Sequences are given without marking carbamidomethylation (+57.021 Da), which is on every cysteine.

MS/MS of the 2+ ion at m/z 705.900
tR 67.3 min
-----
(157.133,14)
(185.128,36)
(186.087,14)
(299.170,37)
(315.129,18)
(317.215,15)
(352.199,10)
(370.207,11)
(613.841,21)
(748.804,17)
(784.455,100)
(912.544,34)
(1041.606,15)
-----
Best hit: LANAEKPLQEGIK
Match probability: 99%
Mods: none
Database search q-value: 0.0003
Order not fixed by the main ion series: L1-A2, P7-E10, G11-K13
Fragment assignments: a2 (157.133), b2 (185.128), internal AN (186.087), b3 (299.170), internal NAE (315.129), y3 (317.215), b4-18 (352.199), b4 (370.207), y11^2 (613.841), y7 (784.455), y8 (912.544), y9 (1041.606)

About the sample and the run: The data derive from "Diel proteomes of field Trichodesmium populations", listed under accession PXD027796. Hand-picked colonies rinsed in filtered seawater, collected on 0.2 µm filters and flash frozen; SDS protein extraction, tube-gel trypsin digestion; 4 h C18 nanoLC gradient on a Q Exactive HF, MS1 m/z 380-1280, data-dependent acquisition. The protease here was trypsin. Instrument: Q Exactive HF.